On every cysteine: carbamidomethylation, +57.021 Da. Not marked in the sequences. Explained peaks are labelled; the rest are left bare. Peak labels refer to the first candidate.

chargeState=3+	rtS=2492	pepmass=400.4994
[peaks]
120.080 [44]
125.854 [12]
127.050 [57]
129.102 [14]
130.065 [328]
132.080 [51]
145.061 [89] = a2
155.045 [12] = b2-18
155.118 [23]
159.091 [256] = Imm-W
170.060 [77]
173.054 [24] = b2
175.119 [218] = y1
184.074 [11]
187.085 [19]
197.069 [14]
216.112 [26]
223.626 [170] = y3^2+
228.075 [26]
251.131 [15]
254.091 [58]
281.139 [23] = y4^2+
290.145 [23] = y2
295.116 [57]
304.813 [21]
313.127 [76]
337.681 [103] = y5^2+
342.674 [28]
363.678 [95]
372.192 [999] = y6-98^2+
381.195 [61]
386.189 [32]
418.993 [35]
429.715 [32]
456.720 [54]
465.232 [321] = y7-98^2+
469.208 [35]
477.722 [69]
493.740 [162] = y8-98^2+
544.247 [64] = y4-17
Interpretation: DGWS[Phospho]LDRDR (prob. 99%)
Mods: phosphorylation on S4 | Chemical formula: C46H71N16O20P | Theoretical neutral mass: 1198.4768 Da | Precursor error: -0.4 ppm | Bond coverage: 6 of 8 | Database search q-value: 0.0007 | Protein: RNA-binding protein 15 (RBM15, Q96T37) | Position in protein: 619-627 | Protein's organism: Homo sapiens | Order not shown by the fragments: D1-G2, W3-S4

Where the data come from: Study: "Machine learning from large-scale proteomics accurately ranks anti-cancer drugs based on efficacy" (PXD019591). The sample derives from Homo sapiens. The sample: material: cancer cell line. The proteins underwent trypsin digestion. Run on Q Exactive Plus.